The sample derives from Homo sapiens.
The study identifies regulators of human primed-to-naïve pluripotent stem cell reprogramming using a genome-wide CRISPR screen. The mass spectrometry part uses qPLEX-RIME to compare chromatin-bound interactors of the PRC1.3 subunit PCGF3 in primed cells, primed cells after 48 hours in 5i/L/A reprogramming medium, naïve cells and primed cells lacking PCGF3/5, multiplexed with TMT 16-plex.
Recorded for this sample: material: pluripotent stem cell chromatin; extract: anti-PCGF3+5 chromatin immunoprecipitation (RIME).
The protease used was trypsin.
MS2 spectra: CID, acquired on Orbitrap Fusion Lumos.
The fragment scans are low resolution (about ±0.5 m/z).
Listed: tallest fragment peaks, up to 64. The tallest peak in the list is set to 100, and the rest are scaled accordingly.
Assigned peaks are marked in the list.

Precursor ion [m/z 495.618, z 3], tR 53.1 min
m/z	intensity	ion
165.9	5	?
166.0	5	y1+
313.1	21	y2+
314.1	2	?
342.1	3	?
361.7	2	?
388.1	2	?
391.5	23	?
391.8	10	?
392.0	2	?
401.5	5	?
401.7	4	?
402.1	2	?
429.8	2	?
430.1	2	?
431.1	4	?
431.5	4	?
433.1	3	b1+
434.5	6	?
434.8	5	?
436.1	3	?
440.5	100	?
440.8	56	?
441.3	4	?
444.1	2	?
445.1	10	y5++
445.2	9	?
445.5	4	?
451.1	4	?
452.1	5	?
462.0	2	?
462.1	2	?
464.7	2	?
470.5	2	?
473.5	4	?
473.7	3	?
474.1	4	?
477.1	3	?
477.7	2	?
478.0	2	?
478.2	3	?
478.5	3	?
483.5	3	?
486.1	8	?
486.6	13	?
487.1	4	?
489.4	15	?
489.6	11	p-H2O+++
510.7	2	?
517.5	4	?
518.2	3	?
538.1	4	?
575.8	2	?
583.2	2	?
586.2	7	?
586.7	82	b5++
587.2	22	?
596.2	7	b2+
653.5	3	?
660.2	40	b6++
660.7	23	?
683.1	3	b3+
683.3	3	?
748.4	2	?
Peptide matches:
  (+304.21)-QYSGK(+304.21)FF (confidence 0.90)
Formula: C59[13C]14H107N11[15N]4O17 | Theoretical neutral mass: 1483.8320 Da | Protein's organism: Homo sapiens | Observed mass: 1483.832 Da | Residues whose order the peaks leave open: G4-K5